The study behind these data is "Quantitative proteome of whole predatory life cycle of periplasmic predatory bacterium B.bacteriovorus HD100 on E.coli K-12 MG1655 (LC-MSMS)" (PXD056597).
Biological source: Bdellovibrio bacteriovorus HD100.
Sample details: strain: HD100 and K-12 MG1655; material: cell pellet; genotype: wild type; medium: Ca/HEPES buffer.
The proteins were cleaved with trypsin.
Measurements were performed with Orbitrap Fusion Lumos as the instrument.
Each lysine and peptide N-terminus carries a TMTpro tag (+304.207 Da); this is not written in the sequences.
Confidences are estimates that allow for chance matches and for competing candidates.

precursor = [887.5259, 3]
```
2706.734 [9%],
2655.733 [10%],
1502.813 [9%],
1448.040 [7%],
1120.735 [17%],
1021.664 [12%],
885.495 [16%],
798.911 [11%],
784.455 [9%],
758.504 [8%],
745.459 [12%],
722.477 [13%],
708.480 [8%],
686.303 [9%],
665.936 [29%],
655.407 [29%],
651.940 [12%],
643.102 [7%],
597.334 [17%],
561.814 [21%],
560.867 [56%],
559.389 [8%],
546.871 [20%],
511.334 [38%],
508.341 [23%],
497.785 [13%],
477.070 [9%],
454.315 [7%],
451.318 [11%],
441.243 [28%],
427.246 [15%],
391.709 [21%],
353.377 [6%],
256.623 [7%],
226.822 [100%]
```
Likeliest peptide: KAVNVPLLANM[Oxidation]TEFGK
Reliability: very high, 99%
PTMs: oxidation on M11
Precursor error: +0.2 ppm
Share of listed intensity explained: 41%
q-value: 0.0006
Species: Bdellovibrio bacteriovorus
Residues whose order the peaks leave open: K1-V3, P6-L7, A9-M11
Assignments:
560.87,b5++
511.33,b4++
655.41,y3
665.94,b7++
508.34,y2
1120.74,b5
885.50,y5
722.48,b8++
1021.66,b4
451.32,y1
784.46,y4
454.32,b3++